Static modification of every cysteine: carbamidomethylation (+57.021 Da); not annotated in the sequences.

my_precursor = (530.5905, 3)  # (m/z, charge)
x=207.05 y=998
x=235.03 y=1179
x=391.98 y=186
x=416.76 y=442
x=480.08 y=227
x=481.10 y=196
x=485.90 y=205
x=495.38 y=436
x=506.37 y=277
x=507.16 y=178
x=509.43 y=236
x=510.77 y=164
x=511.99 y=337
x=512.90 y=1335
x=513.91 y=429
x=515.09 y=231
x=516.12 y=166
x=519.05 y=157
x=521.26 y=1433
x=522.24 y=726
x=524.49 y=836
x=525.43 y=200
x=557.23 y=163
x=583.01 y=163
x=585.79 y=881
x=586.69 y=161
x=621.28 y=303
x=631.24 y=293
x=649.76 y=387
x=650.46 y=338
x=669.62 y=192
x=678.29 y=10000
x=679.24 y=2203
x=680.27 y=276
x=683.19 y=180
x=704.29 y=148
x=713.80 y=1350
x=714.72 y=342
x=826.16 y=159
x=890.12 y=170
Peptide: YAGGAGGADASESLHVK
Match confidence: 90%
PTMs: none; Calculated monoisotopic mass: 1588.7481 Da; Mass error: +1.0 ppm; Order not shown by the fragments: Y1-A2, G6-K17
Peak annotations:
* 207.05 = a2
* 235.03 = b2
* 495.38 = b12-H2O++
* 524.49 = precursor-H2O+++
* 585.79 = y12++
* 621.28 = y13++
* 649.76 = y14++
* 678.29 = y15++
* 713.80 = y16++ or b16-H2O++

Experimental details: Proteins were subjected to digestion with trypsin. Ions fragmented via CID. Low-resolution MS/MS; allow 0.5 m/z on fragment masses.